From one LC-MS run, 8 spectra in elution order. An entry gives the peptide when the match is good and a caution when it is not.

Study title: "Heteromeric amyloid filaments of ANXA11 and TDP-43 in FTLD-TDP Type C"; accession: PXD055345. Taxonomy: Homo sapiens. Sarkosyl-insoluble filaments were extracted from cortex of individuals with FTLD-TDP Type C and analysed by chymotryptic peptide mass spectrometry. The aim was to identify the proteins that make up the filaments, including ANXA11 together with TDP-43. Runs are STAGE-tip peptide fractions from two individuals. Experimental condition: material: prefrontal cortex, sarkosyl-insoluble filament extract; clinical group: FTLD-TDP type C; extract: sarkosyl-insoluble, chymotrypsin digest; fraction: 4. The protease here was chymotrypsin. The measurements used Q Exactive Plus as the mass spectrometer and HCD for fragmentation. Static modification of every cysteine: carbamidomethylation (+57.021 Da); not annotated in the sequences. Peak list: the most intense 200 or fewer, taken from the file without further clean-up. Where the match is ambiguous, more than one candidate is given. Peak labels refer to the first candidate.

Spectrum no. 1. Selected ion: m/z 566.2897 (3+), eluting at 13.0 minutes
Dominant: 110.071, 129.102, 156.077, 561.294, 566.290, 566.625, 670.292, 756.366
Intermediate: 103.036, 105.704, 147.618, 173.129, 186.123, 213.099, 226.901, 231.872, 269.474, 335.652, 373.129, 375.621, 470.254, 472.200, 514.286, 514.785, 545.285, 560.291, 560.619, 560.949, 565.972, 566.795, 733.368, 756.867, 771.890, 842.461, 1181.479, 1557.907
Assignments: 156.077 [y1+ +H], 213.099 [y2+ +G], 373.129 [y3+ +C], 472.200 [y4+ +V], 670.292 [y6+ +PT], 335.652 [y6++], 756.366 [y14++], 186.123 [b2+ +GK], 514.286 [b10++], 470.254 [b9-NH3++], 560.291 [prec-H2O+++], 560.619 [prec-NH3+++], 566.290 [prec+++], 110.071 [immonium H], 514.785 [b10++ iso1], 560.949 [prec-NH3+++ iso1], 566.625 [prec+++ iso1], 756.867 [y14++ iso1]
ID: GKTGRVDKNAPTVCGH - 0.90
Calculated monoisotopic mass: 1695.8475 Da; Precursor error: -0.1 ppm; Backbone bonds with an ion: 6 of 15; Observed mass: 1695.847 Da

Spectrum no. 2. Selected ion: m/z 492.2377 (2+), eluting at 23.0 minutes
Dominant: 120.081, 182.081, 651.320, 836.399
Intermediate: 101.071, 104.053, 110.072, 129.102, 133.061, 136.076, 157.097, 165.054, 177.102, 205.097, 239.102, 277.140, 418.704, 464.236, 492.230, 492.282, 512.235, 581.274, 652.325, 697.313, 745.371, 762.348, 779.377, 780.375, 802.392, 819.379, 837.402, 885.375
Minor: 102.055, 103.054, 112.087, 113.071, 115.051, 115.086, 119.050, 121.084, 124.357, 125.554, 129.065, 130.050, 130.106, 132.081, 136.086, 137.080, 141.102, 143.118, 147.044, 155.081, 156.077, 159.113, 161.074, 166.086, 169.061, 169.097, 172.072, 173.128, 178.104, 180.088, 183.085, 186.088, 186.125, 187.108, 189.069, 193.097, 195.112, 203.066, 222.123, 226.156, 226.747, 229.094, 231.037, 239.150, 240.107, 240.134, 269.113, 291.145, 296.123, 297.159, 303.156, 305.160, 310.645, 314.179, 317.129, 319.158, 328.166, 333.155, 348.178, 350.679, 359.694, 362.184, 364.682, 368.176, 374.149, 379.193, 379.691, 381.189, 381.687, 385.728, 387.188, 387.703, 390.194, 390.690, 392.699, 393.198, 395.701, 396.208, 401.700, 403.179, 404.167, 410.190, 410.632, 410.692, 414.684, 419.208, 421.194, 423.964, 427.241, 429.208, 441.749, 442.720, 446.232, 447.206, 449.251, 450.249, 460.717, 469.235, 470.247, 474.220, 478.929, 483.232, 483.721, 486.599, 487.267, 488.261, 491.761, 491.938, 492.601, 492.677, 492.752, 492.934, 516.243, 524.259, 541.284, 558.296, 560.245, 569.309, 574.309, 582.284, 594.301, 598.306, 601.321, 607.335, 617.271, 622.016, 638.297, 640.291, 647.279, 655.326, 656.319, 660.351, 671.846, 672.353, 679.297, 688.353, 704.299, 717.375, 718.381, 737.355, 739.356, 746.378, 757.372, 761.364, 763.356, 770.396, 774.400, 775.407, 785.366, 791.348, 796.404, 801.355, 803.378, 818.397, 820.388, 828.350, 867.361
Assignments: 182.081 [y1+ +Y], 239.102 [y2+ +G], 296.123 [y3+ +G], 594.301 [y6+ +R[+28.0313]GG], 651.320 [y7+ +G], 779.377 [y8+ +Q], 390.194 [y8++], 836.399 [y9+ +G], 418.704 [y9++], 205.097 [b2+ +FG], 333.155 [b3+ +Q], 574.309 [b5+ +GR[+28.0313]], 688.353 [b7+ +GG], 745.371 [b8+ +G], 802.392 [b9+ +G], 401.700 [b9++], 762.348 [y8-NH3+], 819.379 [y9-NH3+], 410.190 [y9-NH3++], 785.366 [b9-NH3+], 392.699 [b9-H2O++], 177.102 [a2+], 305.160 [a3+], 717.375 [a8+], 774.400 [a9+], 483.232 [prec-H2O++], 483.721 [prec-NH3++], 115.051 [internal GG], 172.072 [internal GGG], 186.088 [internal GQ], 229.094 [internal GGGG], 427.241 [internal GQGR[+28.0313]], 101.071 [immonium Q], 120.081 [immonium F], 136.076 [immonium Y], 121.084 [immonium F iso1], 137.080 [immonium Y iso1], 178.104 [a2+ iso1], 183.085 [y1+ iso1], 240.107 [y2+ iso1], 393.198 [b9-H2O++ iso1], 410.692 [y9-NH3++ iso1], 419.208 [y9++ iso1], 652.325 [y7+ iso1], 718.381 [a8+ iso1], 746.378 [b8+ iso1], 763.356 [y8-NH3+ iso1], 775.407 [a9+ iso1], 780.375 [y8+ iso1], 820.388 [y9-NH3+ iso1], 837.402 [y9+ iso1]
ID: FGQGR[+28.0313]GGGGY - 0.90
Calculated monoisotopic mass: 982.4621 Da; Precursor error: -1.3 ppm; Backbone bonds with an ion: 8 of 9; Observed mass: 982.461 Da

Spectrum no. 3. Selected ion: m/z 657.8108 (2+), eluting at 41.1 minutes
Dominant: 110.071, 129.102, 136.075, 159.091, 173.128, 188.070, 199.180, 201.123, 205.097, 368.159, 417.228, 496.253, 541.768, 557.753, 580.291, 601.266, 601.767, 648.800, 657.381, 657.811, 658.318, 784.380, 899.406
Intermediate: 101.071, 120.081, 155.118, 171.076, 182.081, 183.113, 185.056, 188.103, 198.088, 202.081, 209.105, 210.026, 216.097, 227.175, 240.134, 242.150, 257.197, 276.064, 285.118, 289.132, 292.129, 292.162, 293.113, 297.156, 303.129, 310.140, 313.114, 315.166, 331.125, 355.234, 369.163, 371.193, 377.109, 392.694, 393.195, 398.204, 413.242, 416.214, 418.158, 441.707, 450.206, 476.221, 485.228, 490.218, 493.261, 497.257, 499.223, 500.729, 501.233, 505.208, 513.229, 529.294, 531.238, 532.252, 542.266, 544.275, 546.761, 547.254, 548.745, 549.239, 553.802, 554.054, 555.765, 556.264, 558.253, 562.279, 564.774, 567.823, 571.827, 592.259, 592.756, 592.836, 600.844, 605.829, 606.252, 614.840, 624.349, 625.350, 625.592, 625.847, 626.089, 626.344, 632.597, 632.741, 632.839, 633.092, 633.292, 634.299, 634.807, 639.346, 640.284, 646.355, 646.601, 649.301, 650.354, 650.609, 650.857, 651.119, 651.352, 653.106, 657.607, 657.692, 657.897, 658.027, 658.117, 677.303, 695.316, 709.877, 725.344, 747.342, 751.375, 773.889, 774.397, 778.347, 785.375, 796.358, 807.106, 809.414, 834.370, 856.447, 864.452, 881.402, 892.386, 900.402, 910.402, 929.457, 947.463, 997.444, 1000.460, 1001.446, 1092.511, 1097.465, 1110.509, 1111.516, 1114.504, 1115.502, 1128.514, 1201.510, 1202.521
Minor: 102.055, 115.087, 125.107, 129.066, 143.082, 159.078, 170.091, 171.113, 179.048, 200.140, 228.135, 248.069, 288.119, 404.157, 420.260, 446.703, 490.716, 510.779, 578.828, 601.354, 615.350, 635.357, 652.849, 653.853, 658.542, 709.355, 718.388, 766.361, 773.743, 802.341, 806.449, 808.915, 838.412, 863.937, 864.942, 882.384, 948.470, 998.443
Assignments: 205.097 [y1+ +W], 368.159 [y2+ +Y], 496.253 [y3+ +K], 624.349 [y4+ +K], 784.380 [y5+ +C], 392.694 [y5++], 899.406 [y6+ +N[+0.9840]], 450.206 [y6++], 1000.460 [y7+ +T], 500.729 [y7++], 1114.504 [y8+ +N], 557.753 [y8++], 601.266 [y9++ +S], 201.123 [b2+ +LS], 315.166 [b3+ +N], 416.214 [b4+ +T], 531.238 [b5+ +N[+0.9840]], 947.463 [b8+ +CKK], 555.765 [b9++ +Y], 882.384 [y6-NH3+], 1097.465 [y8-NH3+], 548.745 [y8-H2O++], 549.239 [y8-NH3++], 592.259 [y9-H2O++], 183.113 [b2-H2O+], 297.156 [b3-H2O+], 398.204 [b4-H2O+], 513.229 [b5-H2O+], 802.341 [b7-NH3+], 929.457 [b8-H2O+], 1092.511 [b9-H2O+], 546.761 [b9-H2O++], 547.254 [b9-NH3++], 173.128 [a2+], 648.800 [prec-H2O++], 657.811 [prec++], 188.103 [internal NT-CO], 198.088 [internal NT-H2O], 202.081 [internal SN], 216.097 [internal NT], 248.069 [internal N[+0.9840]C-CO], 257.197 [internal KK], 276.064 [internal N[+0.9840]C], 285.118 [internal SNT-H2O], 289.132 [internal CK], 303.129 [internal SNT], 313.114 [internal NTN[+0.9840]-H2O], 331.125 [internal NTN[+0.9840]], 377.109 [internal TN[+0.9840]C], 404.157 [internal N[+0.9840]CK], 417.228 [internal CKK], 418.158 [internal SNTN[+0.9840]], 420.260 [internal KKY], 505.208 [internal TN[+0.9840]CK], 532.252 [internal N[+0.9840]CKK], 580.291 [internal CKKY], 136.075 [immonium Y], 159.091 [immonium W], 369.163 [y2+ iso1], 393.195 [y5++ iso1], 497.257 [y3+ iso1], 501.233 [y7++ iso1], 556.264 [b9++ iso1], 558.253 [y8++ iso1], 592.756 [y9-H2O++ iso1], 601.767 [y9++ iso1], 625.350 [y4+ iso1], 649.301 [prec-H2O++ iso1], 900.402 [y6+ iso1], 948.470 [b8+ iso1], 1115.502 [y8+ iso1]
ID: LSNTN[+0.9840]CKKYW - 0.99
Calculated monoisotopic mass: 1313.6074 Da; Precursor error: -0.3 ppm; Backbone bonds with an ion: 9 of 9; Observed mass: 1313.607 Da

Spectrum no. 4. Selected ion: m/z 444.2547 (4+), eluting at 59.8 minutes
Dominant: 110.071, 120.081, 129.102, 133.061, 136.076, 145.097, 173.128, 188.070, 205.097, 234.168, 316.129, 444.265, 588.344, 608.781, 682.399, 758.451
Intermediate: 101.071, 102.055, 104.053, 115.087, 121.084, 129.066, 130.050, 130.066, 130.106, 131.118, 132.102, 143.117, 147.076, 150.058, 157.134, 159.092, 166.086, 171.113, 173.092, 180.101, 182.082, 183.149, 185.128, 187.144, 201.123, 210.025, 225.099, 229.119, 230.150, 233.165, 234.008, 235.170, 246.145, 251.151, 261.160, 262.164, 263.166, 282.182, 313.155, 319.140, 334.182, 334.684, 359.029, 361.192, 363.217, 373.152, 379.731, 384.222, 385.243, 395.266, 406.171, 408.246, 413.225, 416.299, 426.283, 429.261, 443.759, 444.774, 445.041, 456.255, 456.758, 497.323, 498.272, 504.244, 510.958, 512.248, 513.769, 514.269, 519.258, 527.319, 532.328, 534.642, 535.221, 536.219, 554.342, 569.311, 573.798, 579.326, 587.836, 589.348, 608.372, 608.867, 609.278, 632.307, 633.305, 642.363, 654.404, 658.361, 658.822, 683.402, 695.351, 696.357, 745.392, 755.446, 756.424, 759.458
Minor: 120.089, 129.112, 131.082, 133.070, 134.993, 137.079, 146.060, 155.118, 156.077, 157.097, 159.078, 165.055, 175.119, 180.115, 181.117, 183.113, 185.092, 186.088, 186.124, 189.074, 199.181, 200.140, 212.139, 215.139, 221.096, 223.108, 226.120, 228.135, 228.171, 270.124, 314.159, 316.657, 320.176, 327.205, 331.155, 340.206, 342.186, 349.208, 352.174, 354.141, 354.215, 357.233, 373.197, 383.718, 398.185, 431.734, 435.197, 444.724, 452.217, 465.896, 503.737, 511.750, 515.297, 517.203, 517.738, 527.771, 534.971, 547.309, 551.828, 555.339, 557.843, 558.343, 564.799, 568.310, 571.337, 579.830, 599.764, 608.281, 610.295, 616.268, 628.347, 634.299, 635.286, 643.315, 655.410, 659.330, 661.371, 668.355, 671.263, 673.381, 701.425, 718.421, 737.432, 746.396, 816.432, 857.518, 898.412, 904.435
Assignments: 175.119 [y1+ +R], 416.299 [y3+ +KI], 588.344 [y5+ +GD], 701.425 [y6+ +I], 758.451 [y7+ +G], 379.731 [y7++], 857.518 [y8+ +V], 429.261 [y8++], 608.867 [y11++ +VM[+15.9949]L], 673.381 [y12++ +E], 737.432 [y13++ +K], 510.958 [y14+++ +G], 534.642 [y15+++ +A], 173.092 [b2+ +TA], 200.140 [y3-NH3++], 226.120 [b3-H2O+], 320.176 [b7-H2O++], 145.097 [a2+], 102.055 [immonium E], 104.053 [immonium M], 129.112 [immonium R], 534.971 [y15+++ iso1], 589.348 [y5+ iso1], 759.458 [y7+ iso1]
ID: TAAGKEVM[+15.9949]LVGIGDKIR - 0.55
Observed mass: 1772.990 Da

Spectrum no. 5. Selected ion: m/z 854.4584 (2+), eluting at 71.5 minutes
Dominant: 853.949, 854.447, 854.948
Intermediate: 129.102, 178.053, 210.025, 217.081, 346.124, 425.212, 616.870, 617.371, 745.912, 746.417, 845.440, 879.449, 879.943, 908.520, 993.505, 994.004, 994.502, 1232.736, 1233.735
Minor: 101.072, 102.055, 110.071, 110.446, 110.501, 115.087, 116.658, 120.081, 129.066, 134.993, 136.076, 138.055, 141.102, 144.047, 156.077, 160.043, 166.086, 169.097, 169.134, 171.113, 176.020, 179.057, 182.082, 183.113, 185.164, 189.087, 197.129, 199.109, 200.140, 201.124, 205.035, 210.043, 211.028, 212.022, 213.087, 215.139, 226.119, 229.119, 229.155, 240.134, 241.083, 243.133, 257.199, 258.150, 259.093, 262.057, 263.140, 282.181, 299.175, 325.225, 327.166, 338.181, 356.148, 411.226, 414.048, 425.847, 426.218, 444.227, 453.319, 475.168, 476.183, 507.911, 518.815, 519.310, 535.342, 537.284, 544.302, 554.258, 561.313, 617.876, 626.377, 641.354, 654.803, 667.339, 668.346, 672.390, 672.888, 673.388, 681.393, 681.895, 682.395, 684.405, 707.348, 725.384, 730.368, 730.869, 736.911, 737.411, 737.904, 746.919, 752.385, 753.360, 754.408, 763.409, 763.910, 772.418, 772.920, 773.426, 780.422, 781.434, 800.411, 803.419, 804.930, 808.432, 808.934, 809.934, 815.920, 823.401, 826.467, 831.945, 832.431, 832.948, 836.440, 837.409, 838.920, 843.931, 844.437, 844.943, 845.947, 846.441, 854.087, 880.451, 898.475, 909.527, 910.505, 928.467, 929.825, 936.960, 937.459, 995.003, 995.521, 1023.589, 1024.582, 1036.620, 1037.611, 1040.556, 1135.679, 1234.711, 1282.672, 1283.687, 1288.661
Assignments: 182.082 [y1+ +Y], 338.181 [y2+ +R], 425.212 [y3+ +S], 554.258 [y4+ +E], 667.339 [y5+ +L], 780.422 [y6+ +L], 908.520 [y7+ +K], 1036.620 [y8+ +K], 518.815 [y8++], 1135.679 [y9+ +V], 1232.736 [y10+ +P], 616.870 [y10++], 681.393 [y11++ +E], 745.912 [y12++ +E], 803.419 [y13++ +D], 217.081 [b2+ +TD], 346.124 [b3+ +E], 475.168 [b4+ +E], 1040.556 [b9+], 1282.672 [b11+ +LE], 763.409 [b13++ +SR], 672.390 [y11-H2O++], 736.911 [y12-H2O++], 737.411 [y12-NH3++], 754.408 [b13-H2O++], 189.087 [a2+], 844.943 [prec-H2O++], 845.440 [prec-NH3++], 853.949 [prec++], 169.134 [internal PV-CO], 197.129 [internal PV], 215.139 [internal LE-CO], 241.083 [internal EE-H2O], 243.133 [internal LE], 259.093 [internal EE], 325.225 [internal PVK], 453.319 [internal PVKK], 102.055 [immonium E], 136.076 [immonium Y], 426.218 [y3+ iso1], 617.371 [y10++ iso1], 617.876 [y10++ iso2], 668.346 [y5+ iso1], 672.888 [y11-H2O++ iso1], 673.388 [y11-H2O++ iso2], 681.895 [y11++ iso1], 682.395 [y11++ iso2], 746.417 [y12++ iso1], 746.919 [y12++ iso2], 763.910 [b13++ iso1], 845.947 [prec-NH3++ iso1], 854.447 [prec++ iso1], 854.948 [prec++ iso2], 909.527 [y7+ iso1], 1233.735 [y10+ iso1]
ID: TDEEPVKKLLESRY isolated at M+1 - 0.90
Calculated monoisotopic mass: 1705.8887 Da; Backbone bonds with an ion: 13 of 13; Observed mass: 1706.902 Da (M+1 peak)

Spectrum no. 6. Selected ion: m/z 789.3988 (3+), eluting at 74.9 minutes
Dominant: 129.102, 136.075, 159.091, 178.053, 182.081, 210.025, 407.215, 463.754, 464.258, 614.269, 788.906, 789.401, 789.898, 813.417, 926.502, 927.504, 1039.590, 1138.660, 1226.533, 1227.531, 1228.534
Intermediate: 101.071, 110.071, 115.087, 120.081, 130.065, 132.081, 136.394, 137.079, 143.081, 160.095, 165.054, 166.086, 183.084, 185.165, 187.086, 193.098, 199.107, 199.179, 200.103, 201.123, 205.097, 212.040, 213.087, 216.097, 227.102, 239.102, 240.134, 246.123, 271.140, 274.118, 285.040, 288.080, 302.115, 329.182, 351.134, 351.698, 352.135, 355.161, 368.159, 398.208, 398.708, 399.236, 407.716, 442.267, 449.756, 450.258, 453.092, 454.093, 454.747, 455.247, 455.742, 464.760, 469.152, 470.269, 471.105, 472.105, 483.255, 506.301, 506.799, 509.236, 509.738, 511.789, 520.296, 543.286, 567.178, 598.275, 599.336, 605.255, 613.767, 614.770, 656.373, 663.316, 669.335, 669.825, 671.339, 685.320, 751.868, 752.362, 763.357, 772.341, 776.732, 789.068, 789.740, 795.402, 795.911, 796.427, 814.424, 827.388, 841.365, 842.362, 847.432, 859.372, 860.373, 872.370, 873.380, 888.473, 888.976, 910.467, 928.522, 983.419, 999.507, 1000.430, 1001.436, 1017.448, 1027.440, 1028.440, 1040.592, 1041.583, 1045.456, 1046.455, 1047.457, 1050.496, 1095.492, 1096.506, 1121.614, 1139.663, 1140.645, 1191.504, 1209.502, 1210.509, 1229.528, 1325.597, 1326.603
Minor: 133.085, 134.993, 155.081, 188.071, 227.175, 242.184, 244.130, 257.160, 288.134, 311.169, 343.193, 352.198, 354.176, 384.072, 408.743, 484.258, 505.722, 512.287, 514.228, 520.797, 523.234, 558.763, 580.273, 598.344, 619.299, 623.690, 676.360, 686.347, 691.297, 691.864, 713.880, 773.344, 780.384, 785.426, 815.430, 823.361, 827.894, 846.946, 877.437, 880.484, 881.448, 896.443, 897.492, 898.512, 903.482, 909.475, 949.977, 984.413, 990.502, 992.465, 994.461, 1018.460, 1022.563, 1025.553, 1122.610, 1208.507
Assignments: 182.081 [y1+ +Y], 368.159 [y2+ +W], 872.370 [y7+], 1000.430 [y8+ +Q], 1226.533 [y10+ +PE], 613.767 [y10++], 1325.597 [y11+ +V], 143.081 [b2+ +AA], 271.140 [b3+ +Q], 399.236 [b4+ +K], 470.269 [b5+ +A], 813.417 [b8+ +QSQ], 407.215 [b8++], 926.502 [b9+ +L], 463.754 [b9++], 1039.590 [b10+ +L], 520.296 [b10++], 1138.660 [b11+ +V], 983.419 [y8-NH3+], 1208.507 [y10-H2O+], 1209.502 [y10-NH3+], 605.255 [y10-NH3++], 795.402 [b8-H2O+], 398.208 [b8-H2O++], 909.475 [b9-NH3+], 454.747 [b9-H2O++], 455.247 [b9-NH3++], 1022.563 [b10-NH3+], 511.789 [b10-NH3++], 1121.614 [b11-NH3+], 903.482 [b17-NH3++], 990.502 [b19-NH3++], 115.087 [a2+], 785.426 [a8+], 898.512 [a9+], 199.107 [internal PE-CO], 199.179 [internal LL-CO], 200.103 [internal AQ], 216.097 [internal QS], 227.102 [internal PE], 227.175 [internal LL], 244.130 [internal KD], 246.123 [internal SW-CO], 257.160 [internal QK], 274.118 [internal SW], 311.169 [internal SQL-H2O], 329.182 [internal SQL], 355.161 [internal PEQ], 442.267 [internal SQLL], 483.255 [internal PEQK], 101.071 [immonium Q], 136.075 [immonium Y], 159.091 [immonium W], 137.079 [immonium Y iso1], 160.095 [immonium W iso1], 183.084 [y1+ iso1], 398.708 [b8-H2O++ iso1], 407.716 [b8++ iso1], 464.258 [b9++ iso1], 464.760 [b9++ iso2], 484.258 [internal PEQK iso1], 512.287 [b10-NH3++ iso1], 520.797 [b10++ iso1], 614.269 [y10++ iso1], 614.770 [y10++ iso2], 814.424 [b8+ iso1], 815.430 [b8+ iso2], 873.380 [y7+ iso1], 927.504 [b9+ iso1], 984.413 [y8-NH3+ iso1], 1001.436 [y8+ iso1], 1040.592 [b10+ iso1], 1122.610 [b11-NH3+ iso1], 1139.663 [b11+ iso1], 1210.509 [y10-NH3+ iso1], 1227.531 [y10+ iso1], 1228.534 [y10+ iso2], 1229.528 [y10+ iso3], 1326.603 [y11+ iso1]
ID: AAQKAQSQLLVPEQKDSSSWY isolated at M+2 - 0.99
Calculated monoisotopic mass: 2363.1757 Da; Backbone bonds with an ion: 12 of 20; Observed mass: 2365.175 Da (M+2 peak)

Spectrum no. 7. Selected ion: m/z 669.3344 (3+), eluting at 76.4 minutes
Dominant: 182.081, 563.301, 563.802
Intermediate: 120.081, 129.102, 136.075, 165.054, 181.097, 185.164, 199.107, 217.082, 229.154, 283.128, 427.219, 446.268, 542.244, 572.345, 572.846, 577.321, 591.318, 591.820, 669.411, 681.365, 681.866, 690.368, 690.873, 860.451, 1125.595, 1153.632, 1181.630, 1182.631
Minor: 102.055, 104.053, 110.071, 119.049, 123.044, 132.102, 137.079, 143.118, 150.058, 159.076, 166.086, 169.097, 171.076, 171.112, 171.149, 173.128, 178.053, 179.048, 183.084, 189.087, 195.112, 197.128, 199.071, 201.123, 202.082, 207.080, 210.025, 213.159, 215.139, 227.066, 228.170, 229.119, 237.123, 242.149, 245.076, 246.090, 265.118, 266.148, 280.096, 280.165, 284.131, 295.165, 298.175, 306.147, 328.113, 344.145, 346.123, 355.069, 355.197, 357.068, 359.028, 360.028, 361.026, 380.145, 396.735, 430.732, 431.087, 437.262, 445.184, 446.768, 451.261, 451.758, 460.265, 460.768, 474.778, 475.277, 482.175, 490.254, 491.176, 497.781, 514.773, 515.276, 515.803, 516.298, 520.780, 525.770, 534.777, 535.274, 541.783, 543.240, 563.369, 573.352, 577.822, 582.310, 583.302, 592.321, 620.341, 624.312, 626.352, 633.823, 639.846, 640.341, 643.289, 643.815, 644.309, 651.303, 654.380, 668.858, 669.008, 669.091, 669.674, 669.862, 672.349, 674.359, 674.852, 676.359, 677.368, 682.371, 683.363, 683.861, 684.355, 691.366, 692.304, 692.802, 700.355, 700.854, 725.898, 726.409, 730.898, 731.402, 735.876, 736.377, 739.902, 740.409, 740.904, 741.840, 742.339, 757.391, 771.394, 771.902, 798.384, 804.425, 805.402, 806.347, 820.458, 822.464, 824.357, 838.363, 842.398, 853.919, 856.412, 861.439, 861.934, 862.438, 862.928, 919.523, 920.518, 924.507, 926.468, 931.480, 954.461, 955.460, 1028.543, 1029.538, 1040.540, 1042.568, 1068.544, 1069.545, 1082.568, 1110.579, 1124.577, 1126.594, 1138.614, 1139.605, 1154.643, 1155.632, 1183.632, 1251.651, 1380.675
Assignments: 182.081 [y1+ +Y], 283.128 [y2+ +T], 228.170 [b2+ +VK], 1068.544 [b9+], 534.777 [b9++], 1181.630 [b10+ +I], 591.318 [b10++], 639.846 [b11++ +P], 690.368 [b12++ +T], 739.902 [b13++ +V], 804.425 [b14++ +E], 861.934 [b15++ +D], 265.118 [y2-H2O+], 380.145 [y3-H2O+], 806.347 [y7-H2O+], 525.770 [b9-H2O++], 582.310 [b10-H2O++], 681.365 [b12-H2O++], 730.898 [b13-H2O++], 1153.632 [a10+], 280.165 [internal PTV-H2O], 298.175 [internal PTV], 328.113 [internal EDT-H2O], 344.145 [internal VED], 346.123 [internal EDT], 427.219 [internal PTVE], 542.244 [internal PTVED], 643.289 [internal PTVEDT], 102.055 [immonium E], 120.081 [immonium F], 136.075 [immonium Y], 137.079 [immonium Y iso1], 183.084 [y1+ iso1], 284.131 [y2+ iso1], 535.274 [b9++ iso1], 591.820 [b10++ iso1], 592.321 [b10++ iso2], 681.866 [b12-H2O++ iso1], 682.371 [b12-H2O++ iso2], 690.873 [b12++ iso1], 731.402 [b13-H2O++ iso1], 740.409 [b13++ iso1], 740.904 [b13++ iso2], 862.438 [b15++ iso1], 1069.545 [b9+ iso1], 1154.643 [a10+ iso1], 1182.631 [b10+ iso1], 1183.632 [b10+ iso2]
ID: VKGTFRESYIPTVEDTY isolated at M+1 - 0.99
Calculated monoisotopic mass: 2003.9840 Da; Backbone bonds with an ion: 9 of 16; Observed mass: 2004.981 Da (M+1 peak)

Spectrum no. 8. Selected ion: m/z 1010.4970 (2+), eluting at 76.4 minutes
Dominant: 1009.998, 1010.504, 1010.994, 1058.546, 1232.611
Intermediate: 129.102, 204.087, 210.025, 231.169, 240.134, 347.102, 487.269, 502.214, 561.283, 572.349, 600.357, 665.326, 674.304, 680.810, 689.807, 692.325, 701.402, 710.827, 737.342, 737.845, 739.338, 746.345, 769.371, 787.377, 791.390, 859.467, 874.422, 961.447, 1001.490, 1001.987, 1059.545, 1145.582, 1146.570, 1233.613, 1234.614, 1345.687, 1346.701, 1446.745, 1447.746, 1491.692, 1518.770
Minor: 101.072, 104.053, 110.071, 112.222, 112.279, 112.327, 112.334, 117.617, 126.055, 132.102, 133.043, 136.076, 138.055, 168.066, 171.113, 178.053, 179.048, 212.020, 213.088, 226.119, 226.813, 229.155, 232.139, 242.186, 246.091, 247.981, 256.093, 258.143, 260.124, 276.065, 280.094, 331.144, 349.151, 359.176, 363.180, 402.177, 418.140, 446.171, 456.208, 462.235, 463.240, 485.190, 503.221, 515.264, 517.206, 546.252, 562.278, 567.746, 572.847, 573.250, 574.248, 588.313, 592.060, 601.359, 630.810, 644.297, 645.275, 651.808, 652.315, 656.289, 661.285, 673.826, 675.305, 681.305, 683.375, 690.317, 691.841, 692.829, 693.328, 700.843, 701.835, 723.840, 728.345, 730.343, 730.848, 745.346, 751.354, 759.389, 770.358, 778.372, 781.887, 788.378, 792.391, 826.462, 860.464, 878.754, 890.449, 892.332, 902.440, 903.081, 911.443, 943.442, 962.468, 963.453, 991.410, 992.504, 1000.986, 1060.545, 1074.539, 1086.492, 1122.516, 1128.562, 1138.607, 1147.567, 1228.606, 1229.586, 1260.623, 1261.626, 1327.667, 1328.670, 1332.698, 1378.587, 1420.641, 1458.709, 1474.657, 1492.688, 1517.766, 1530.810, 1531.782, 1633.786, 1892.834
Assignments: 232.139 [y2+ +GR], 363.180 [y3+ +M], 561.283 [y5+ +PT], 692.325 [y6+ +M], 791.390 [y7+ +V], 890.449 [y8+ +V], 1058.546 [y10+ +PA], 1145.582 [y11+ +S], 1232.611 [y12+ +S], 1345.687 [y13+ +L], 1446.745 [y14+ +T], 1517.766 [y15+ +A], 759.389 [y15++], 258.143 [b2+ +KE], 502.214 [b4+ +ED], 573.250 [b5+ +A], 674.304 [b6+ +T], 787.377 [b7+ +L], 874.422 [b8+ +S], 961.447 [b9+ +S], 1228.606 [b12+ +PAV], 1327.667 [b13+ +V], 1458.709 [b14+ +M], 778.372 [b15++ +P], 1128.562 [y11-NH3+], 240.134 [b2-H2O+], 485.190 [b4-NH3+], 656.289 [b6-H2O+], 769.371 [b7-H2O+], 770.358 [b7-NH3+], 943.442 [b9-H2O+], 1000.986 [prec-H2O++], 1001.490 [prec-NH3++], 1009.998 [prec++], 171.113 [internal AV], 104.053 [immonium M], 503.221 [b4+ iso1], 574.248 [b5+ iso1], 675.305 [b6+ iso1], 693.328 [y6+ iso1], 788.378 [b7+ iso1], 792.391 [y7+ iso1], 1001.987 [prec-NH3++ iso1], 1010.504 [prec++ iso1], 1059.545 [y10+ iso1], 1060.545 [y10+ iso2], 1233.613 [y12+ iso1], 1234.614 [y12+ iso2], 1328.670 [b13+ iso1], 1346.701 [y13+ iso1], 1447.746 [y14+ iso1], 1518.770 [y15+ iso1]
ID: KEEDATLSSPAVVMPTMGR isolated at M+1 - 0.99
Calculated monoisotopic mass: 2017.9813 Da; Backbone bonds with an ion: 14 of 18; Observed mass: 2018.979 Da (M+1 peak)